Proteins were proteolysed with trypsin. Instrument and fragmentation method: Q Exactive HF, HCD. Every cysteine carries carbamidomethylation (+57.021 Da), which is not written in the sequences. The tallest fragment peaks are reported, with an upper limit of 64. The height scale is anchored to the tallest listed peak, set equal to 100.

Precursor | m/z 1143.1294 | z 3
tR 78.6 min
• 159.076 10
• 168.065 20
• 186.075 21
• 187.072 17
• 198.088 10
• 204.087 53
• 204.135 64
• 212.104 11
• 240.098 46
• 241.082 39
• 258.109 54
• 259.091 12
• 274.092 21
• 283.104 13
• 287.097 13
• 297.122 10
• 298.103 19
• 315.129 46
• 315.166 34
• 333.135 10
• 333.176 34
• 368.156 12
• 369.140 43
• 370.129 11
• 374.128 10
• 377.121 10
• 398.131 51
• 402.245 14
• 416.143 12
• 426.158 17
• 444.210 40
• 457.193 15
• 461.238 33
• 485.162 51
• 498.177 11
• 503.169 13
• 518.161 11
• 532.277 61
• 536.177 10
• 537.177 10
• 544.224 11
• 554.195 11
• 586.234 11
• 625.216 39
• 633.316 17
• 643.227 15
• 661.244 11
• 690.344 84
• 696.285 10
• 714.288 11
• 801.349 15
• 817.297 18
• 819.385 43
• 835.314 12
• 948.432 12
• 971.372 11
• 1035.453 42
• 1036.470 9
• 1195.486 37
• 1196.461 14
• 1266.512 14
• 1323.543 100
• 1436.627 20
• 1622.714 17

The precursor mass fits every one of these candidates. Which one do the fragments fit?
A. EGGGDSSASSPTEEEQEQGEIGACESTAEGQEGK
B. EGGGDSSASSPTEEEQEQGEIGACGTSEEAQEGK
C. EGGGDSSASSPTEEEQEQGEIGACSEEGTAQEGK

(C)

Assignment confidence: 99%
Peak annotations:
1323.543 → y13
690.344 → y7
204.135 → y2
532.277 → y5
258.109 → internal-EQ
398.131 → b5-H2O
485.162 → b6-H2O
315.129 → internal-EQG
240.098 → internal-EQ-H2O
819.385 → y8
1035.453 → y10
444.210 → y4-NH3
241.082 → internal-EE-H2O
1195.486 → y11
333.176 → y3
315.166 → y3-H2O
461.238 → y4
1436.627 → y14
817.297 → b10-H2O
1622.714 → y16
633.316 → y6
187.072 → b2
643.227 → b8-H2O
457.193 → internal-PTEE
1266.512 → y12
287.097 → internal-GGGD
283.104 → b4-H2O
503.169 → b6
948.432 → y9
259.091 → internal-EE
416.143 → b5
835.314 → b10
586.234 → internal-PTEEE
661.244 → b8
297.122 → internal-EQG-H2O
159.076 → a2